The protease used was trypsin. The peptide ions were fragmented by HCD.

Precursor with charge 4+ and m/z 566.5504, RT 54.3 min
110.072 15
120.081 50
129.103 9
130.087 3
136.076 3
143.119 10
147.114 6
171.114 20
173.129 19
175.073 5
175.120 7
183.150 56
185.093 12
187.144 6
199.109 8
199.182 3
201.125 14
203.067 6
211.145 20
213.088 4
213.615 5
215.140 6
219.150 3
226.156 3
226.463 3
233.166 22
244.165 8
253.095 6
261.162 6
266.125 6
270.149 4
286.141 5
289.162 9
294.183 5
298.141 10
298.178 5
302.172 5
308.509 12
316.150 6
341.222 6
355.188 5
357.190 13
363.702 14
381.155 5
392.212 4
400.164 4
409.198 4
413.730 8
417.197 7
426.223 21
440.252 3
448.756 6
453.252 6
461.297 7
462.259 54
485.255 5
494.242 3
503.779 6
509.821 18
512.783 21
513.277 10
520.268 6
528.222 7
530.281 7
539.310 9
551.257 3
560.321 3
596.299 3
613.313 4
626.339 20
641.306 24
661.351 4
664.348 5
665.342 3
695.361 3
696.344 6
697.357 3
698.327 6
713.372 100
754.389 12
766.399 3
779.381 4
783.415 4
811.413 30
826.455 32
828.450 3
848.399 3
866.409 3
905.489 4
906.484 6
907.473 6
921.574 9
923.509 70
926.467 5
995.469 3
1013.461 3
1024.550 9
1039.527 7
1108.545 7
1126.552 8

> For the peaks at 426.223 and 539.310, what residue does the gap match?
The difference is 113.087, which corresponds to leucine or isoleucine (L/I), residue mass 113.084.

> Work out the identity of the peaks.
y1 = 175.120, y2 = 289.162, y3 = 426.223, y3 2+ = 213.615, y4 = 539.310, y5 = 626.339, y6 = 713.372, y6 2+ = 357.190, y7 = 826.455, y7 2+ = 413.730, y8 = 923.509, y8 2+ = 462.259, y8 3+ = 308.509, y9 = 1024.550, y9 2+ = 512.783, b2 = 261.162, b5 = 641.306, b6 = 754.389, b7 = 811.413, b9 = 1039.527, b9 2+ = 520.268, b10 = 1126.552, y3-NH3 = 409.198, y6-H2O = 695.361, y6-NH3 = 696.344, y8-H2O = 905.489, y8-H2O 2+ = 453.252, y9-H2O 2+ = 503.779, y10-H2O 2+ = 560.321, y12-H2O 2+ = 661.351, b8-H2O = 906.484, b8-NH3 = 907.473, b10-H2O = 1108.545, a2 = 233.166, a5 = 613.313, a7 = 783.415, int. LG-CO = 143.119, int. LG = 171.114, int. SL-CO = 173.129, int. SS = 175.073, int. PI-CO = 183.150, int. LT-CO = 187.144, int. TP = 199.109, int. SL = 201.125, int. DS = 203.067, int. PI = 211.145, int. LT = 215.140, int. DH = 253.095, int. HQ = 266.125, int. GLD = 286.141, int. LDS-H2O = 298.141, int. PIS = 298.178, int. SLT = 302.172, int. LDS = 316.150, int. DHQ = 381.155, int. FDH = 400.164, int. DSLT = 417.197, int. FDHQ = 528.222, imm H = 110.072, imm F = 120.081

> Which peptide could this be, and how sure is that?
LFDHQLGLDSLTPISSIHNR (prob. 99%)

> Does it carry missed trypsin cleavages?
Missed sites: 0.